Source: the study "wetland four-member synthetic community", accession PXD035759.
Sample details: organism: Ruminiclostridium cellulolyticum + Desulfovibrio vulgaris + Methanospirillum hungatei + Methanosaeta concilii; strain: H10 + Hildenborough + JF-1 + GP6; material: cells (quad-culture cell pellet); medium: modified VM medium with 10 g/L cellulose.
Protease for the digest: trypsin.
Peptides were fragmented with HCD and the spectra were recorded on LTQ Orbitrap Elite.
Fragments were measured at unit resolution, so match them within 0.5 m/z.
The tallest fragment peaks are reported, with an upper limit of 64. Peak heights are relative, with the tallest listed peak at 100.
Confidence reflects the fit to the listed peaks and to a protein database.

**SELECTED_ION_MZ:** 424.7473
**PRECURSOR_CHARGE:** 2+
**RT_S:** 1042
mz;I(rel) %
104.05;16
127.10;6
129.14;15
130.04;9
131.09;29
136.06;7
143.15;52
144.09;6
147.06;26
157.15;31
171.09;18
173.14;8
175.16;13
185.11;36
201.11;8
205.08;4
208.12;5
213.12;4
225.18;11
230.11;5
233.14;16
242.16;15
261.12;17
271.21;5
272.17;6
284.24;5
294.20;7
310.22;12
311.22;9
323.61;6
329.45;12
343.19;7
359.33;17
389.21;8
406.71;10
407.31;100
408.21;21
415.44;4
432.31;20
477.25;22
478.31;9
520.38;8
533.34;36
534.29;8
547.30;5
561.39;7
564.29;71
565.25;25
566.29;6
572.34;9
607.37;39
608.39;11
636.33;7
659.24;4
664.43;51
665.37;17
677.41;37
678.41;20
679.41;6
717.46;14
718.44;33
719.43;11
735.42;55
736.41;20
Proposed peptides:
1) IQSLPYK | confident
Modified residues: none | Calculated mass: 847.4804 Da | Precursor mass error: -0.4 ppm | Bonds covered: 6 of 6 | Species: Ruminiclostridium cellulolyticum
What each peak is: 407.31 is y3 | 735.42 is y6 | 607.37 is y5 | 147.06 is y1 | 408.21 is y3 isotope | 736.41 is y6 isotope | 242.16 is b2 | 129.14 is y1-H2O | 717.46 is y6-H2O | 329.45 is b3 | 310.22 is y2 | 225.18 is b2-NH3 | 608.39 is y5 isotope | 520.38 is y4 | 389.21 is y3-H2O | 136.06 is immonium Y